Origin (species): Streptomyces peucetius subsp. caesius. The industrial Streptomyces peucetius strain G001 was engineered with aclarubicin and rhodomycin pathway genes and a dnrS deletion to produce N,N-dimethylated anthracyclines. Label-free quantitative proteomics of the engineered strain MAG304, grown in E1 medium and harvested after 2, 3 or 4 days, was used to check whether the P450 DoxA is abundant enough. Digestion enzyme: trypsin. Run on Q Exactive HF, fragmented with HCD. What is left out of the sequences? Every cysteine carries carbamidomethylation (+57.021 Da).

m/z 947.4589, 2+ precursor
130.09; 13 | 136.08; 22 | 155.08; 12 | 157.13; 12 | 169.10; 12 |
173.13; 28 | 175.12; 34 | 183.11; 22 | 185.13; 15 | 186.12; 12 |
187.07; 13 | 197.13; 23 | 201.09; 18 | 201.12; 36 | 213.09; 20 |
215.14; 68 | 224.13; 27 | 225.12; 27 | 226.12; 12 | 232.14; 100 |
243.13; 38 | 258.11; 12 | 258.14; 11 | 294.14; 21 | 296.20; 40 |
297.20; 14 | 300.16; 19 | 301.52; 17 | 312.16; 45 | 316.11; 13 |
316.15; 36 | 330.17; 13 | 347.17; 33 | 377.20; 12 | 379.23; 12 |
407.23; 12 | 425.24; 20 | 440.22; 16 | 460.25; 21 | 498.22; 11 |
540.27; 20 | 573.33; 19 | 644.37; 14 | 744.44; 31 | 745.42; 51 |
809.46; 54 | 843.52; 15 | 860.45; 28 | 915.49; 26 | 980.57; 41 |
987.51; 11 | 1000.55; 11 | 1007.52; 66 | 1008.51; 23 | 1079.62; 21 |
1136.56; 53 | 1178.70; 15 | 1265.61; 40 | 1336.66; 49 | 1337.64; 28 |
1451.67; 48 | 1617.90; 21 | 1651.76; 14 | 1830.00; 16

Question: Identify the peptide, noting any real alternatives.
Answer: ELSLDAEEFDTALIDGR
Assignment confidence: 99%

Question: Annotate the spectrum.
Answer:
232.14	y2
215.14	a2
1007.52	y9
1136.56	y10
745.42	y7
1336.66	y12
1451.67	y13
312.16	b3-18
1265.61	y11
243.13	b2
316.15	SLD internal
201.12	LS internal
175.12	y1
347.17	y3
173.13	LS-28 internal
860.45	y8
225.12	b2-18
183.11	LS-18 internal
460.25	y4
540.27	b5-18
425.24	b4-18
573.33	y5
300.16	LDA internal
201.09	AE internal
185.13	AL internal
644.37	y6
1651.76	y15
187.07	DA internal
330.17	b3
316.11	DAE internal
157.13	AL-28 internal